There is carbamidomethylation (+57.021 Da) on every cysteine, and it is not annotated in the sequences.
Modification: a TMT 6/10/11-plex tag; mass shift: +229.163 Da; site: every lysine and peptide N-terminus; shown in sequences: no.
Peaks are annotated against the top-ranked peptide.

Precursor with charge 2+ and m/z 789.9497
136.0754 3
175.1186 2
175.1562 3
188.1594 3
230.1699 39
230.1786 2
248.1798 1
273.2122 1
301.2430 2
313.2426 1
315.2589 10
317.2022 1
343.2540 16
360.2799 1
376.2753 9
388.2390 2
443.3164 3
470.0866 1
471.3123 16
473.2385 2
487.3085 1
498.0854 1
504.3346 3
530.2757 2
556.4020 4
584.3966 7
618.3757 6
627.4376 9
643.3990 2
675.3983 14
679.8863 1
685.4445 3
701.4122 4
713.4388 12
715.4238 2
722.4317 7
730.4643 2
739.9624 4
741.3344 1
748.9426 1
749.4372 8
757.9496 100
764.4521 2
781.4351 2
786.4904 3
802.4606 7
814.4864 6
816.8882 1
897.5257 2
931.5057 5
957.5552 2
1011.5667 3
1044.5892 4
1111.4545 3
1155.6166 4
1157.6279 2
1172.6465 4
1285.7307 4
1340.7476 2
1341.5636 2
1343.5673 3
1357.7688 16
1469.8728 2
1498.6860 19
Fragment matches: 376.2753 = y1 +K, 504.3346 = y2 +Q, 618.3757 = y3 +N, 343.2540 = b1 +L, 471.3123 = b2 +Q, 584.3966 = b3 +L, 713.4388 = b4 +E, 814.4864 = b5 +T, 487.3085 = y2-NH3, 701.4122 = y4-CH4SO, 802.4606 = y5-CH4SO, 931.5057 = y6-CH4SO, 1044.5892 = y7-CH4SO, 1172.6465 = y8-CH4SO, 897.5257 = b6-CH4SO, 1011.5667 = b7-CH4SO, 315.2589 = a1, 443.3164 = a2, 556.4020 = a3, 685.4445 = a4, 786.4904 = a5, 757.9496 = p-CH4SO 2+, 781.4351 = p-NH3 2+, 230.1699 = intact tag
Hits:
* LQLETM[+15.9949]NQK - secure, 99%
Monoisotopic mass: 1577.8853 Da
Precursor error: -0.3 ppm
Explained intensity: 65%
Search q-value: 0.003
Species: Mus musculus
Neutral mass: 1577.885 Da

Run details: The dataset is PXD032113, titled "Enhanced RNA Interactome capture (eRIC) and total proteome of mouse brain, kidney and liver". Source organism: Mus musculus. Organ cryosections UV-crosslinked (254 nm) or not, lysed, poly(A) RNPs captured on LNA2.T beads and RNase-eluted; SP3 digestion, TMT10plex labelling, high-pH fractionation; nano-LC C18 on Orbitrap Fusion Lumos, positive DDA. Sample conditions: strain: C57BL/6J; genotype: wild type. The digest was prepared with trypsin. For these measurements the instrument was Orbitrap Fusion Lumos.